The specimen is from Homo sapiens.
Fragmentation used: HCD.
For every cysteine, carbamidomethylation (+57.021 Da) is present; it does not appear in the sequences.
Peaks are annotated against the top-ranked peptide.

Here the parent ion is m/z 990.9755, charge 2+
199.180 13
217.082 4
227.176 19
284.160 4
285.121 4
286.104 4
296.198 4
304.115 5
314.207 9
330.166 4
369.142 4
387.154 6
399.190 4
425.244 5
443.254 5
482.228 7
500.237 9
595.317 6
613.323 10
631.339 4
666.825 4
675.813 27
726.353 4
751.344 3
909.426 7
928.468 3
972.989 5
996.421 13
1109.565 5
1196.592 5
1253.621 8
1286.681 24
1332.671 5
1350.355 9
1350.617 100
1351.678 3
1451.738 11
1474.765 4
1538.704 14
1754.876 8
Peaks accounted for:
a2	199.180
internal SE	217.082
b2	227.176
internal SES-H2O	286.104
b3-H2O	296.198
internal SES	304.115
b3	314.207
internal LSE	330.166
b4-H2O	425.244
b4	443.254
b6-H2O	613.323
b6	631.339
y13^2+	675.813
y6	751.344
y9	996.421
y13	1350.617
y15	1538.704
Peptide candidates:
- ILSESTPGSLSGTEQAEM[Oxidation]K (high, 90%)
Elemental formula: C81H137N21O34S | Calculated mass: 1979.9358 Da | Mass error: +0.4 ppm